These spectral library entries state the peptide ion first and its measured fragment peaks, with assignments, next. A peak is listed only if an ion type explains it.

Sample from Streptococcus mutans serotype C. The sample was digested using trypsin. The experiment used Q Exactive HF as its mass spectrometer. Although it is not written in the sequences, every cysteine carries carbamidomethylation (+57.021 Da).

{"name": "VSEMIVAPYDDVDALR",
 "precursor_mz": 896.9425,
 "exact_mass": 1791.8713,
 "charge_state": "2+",
 "peakList": [[1063.503, 100, "y9"], [1134.541, 65, "y10"], [1233.609, 59, "y11"], [348.121, 20, "int(SEM)"], [316.150, 20, "b3"], [359.239, 19, "y3"], [298.139, 18, "b3-H2O"], [447.190, 16, "b4"], [688.361, 14, "y6"], [573.334, 14, "y5"], [461.205, 14, "int(SEMI)"], [1346.692, 13, "y12"], [560.273, 11, "b5"], [217.082, 8, "int(SE)"], [542.263, 7, "b5-H2O"], [532.276, 7, "a5"], [175.119, 7, "y1"], [245.132, 7, "int(MI)"], [261.090, 6, "int(EM)"], [187.107, 6, "b2"], [217.136, 5, "int(MI-CO)"], [169.097, 5, "b2-H2O"], [344.199, 5, "int(MIV)"], [803.389, 4, "y7"], [966.457, 4, "y8"], [1116.522, 4, "y10-H2O"], [330.111, 4, "int(SEM-H2O)"], [213.159, 4, "int(IV)"], [429.176, 3, "b4-H2O"], [1477.738, 3, "y13"], [491.176, 3, "int(PYDD)"], [199.071, 3, "int(SE-H2O)"], [1046.481, 3, "y9-NH3"], [474.264, 2, "y4"], [136.075, 2, "immonium Y"], [185.164, 2, "int(IV-CO)"], [705.269, 2, "int(PYDDVD)"], [1045.500, 2, "y9-H2O"], [233.094, 2, "int(EM-CO)"], [659.340, 2, "b6"], [159.111, 1, "a2"], [590.243, 1, "int(PYDDV)"], [288.202, 1, "y2"]]}
Assignment confidence: 0.99

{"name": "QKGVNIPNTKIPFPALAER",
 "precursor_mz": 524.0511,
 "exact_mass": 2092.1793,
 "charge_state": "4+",
 "peakList": [[656.371, 100, "y6"], [900.491, 89, "y8"], [488.281, 71, "y4"], [559.318, 66, "y5"], [328.689, 32, "y6 2+"], [375.197, 32, "y3"], [175.119, 30, "y1"], [554.328, 22, "int(PNTKI)"], [623.354, 21, "b6-NH3"], [441.244, 19, "int(PNTK)"], [622.367, 18, "b6-H2O"], [510.265, 17, "b5-NH3"], [212.103, 16, "int(PN)"], [169.097, 15, "int(PA)"], [527.289, 14, "b5"], [313.149, 13, "int(PNT)"], [1013.575, 12, "y9"], [240.133, 12, "b2-NH3"], [217.133, 12, "int(PF-CO)"], [640.373, 12, "b6"], [509.283, 11, "b5-H2O"], [230.149, 10, "int(TK)"], [651.379, 10, "int(PNTKIP)"], [239.150, 9, "b2-H2O"], [396.224, 7, "b4-NH3"], [245.127, 7, "int(PF)"], [597.349, 6, "b11 2+"], [358.173, 6, "y3-NH3"], [639.348, 6, "y6-NH3"], [803.444, 6, "y7"], [271.139, 5, "int(GVN)"], [185.128, 5, "int(AL)"], [287.135, 5, "y2-NH3"], [457.275, 5, "int(NTKI)"], [304.161, 5, "y2"], [588.840, 5, "b11-NH3 2+"], [282.180, 5, "int(PAL)"], [157.133, 4, "int(AL-CO)"]]}
Assignment confidence: 0.99

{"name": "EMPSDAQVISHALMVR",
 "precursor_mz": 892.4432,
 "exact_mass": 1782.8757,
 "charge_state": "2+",
 "peakList": [[926.516, 100, "y8"], [813.437, 76, "y7"], [762.397, 54, "y14 2+"], [1025.582, 54, "y9"], [499.212, 36, "int(PSDAQ)"], [726.408, 33, "y6"], [300.118, 31, "int(PSD)"], [185.092, 31, "int(PS)"], [1153.631, 30, "y10"], [233.095, 18, "a2"], [1523.785, 16, "y14"], [1426.743, 12, "y13"], [589.344, 11, "y5"]]}
Assignment confidence: 0.99

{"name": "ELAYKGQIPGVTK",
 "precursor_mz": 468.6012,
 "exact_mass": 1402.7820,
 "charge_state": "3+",
 "peakList": [[501.302, 100, "y5"], [129.102, 66, "y1-H2O"], [136.076, 34, "immonium Y"], [215.139, 34, "a2"], [248.160, 31, "y2"], [772.398, 28, "b7-H2O"], [251.155, 27, "y5 2+"], [799.466, 23, "y8"], [155.081, 22, "int(PG)"], [254.149, 20, "int(PGV)"], [404.249, 19, "y4"], [464.284, 15, "y9 2+"], [355.197, 11, "int(PGVT)"], [147.113, 11, "y1"], [292.165, 11, "int(YK)"], [230.150, 9, "y2-H2O"], [483.291, 9, "y5-H2O"], [644.339, 8, "b6-H2O"], [314.181, 8, "int(KGQ)"], [225.123, 7, "b2-H2O"], [614.386, 7, "y6"], [927.561, 7, "y9"], [130.086, 6, "y1-NH3"], [581.334, 6, "y11 2+"], [347.228, 6, "y3"], [102.055, 6, "a1"], [477.244, 6, "int(YKGQ)"], [186.087, 5, "int(GQ)"], [427.266, 5, "int(KGQI)"], [459.223, 5, "b4-H2O"], [545.816, 4, "y10 2+"], [243.133, 4, "b2"], [296.160, 3, "b3-H2O"], [268.165, 3, "int(IPG)"], [299.171, 3, "int(GQI)"], [455.772, 3, "y9-NH3 2+"], [520.287, 3, "b10-H2O 2+"], [258.144, 2, "int(GVT)"]]}
Assignment confidence: 0.99

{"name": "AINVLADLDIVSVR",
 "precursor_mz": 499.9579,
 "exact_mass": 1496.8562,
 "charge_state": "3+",
 "peakList": [[460.286, 100, "y4"], [361.219, 60, "y3"], [157.133, 55, "a2"], [573.368, 51, "y5"], [688.395, 44, "y6"], [175.118, 39, "y1"], [299.171, 37, "b3"], [201.122, 33, "int(DL-CO)"], [398.236, 32, "b4"], [185.127, 17, "b2"], [229.117, 15, "int(DL)"], [987.552, 13, "y9"], [187.107, 10, "int(VS)"]]}
Assignment confidence: 0.99

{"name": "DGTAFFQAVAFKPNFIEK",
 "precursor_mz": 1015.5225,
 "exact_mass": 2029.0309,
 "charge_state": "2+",
 "peakList": [[747.404, 100, "y6"], [1093.603, 56, "y9"], [1263.706, 42, "y11"], [327.128, 40, "b4-H2O"], [1192.668, 32, "y10"], [875.496, 30, "y7"], [1022.561, 30, "y8"], [256.092, 29, "b3-H2O"], [359.172, 24, "int(PNF)"], [274.102, 22, "b3"], [1538.820, 21, "y13"], [345.140, 19, "b4"], [492.206, 18, "b5"], [212.103, 18, "int(PN)"], [474.198, 17, "b5-H2O"], [472.254, 16, "int(PNFI)"], [1374.729, 15, "y12-NH3"], [601.297, 15, "int(PNFIE)"], [1391.740, 14, "y12"], [276.133, 14, "int(FQ)"], [729.387, 12, "y6-H2O"], [147.112, 11, "y1"], [258.144, 8, "y2-H2O"], [423.203, 7, "int(FFQ)"], [621.268, 7, "b6-H2O"], [464.214, 7, "a5"], [347.171, 7, "int(FQA)"], [639.281, 6, "b6"], [536.311, 6, "y4"], [838.364, 6, "b8"], [219.113, 5, "int(AF)"], [1685.878, 5, "y14"], [389.240, 5, "y3"], [200.104, 5, "int(QA)"], [494.236, 5, "int(AFFQ)"]]}
Assignment confidence: 0.99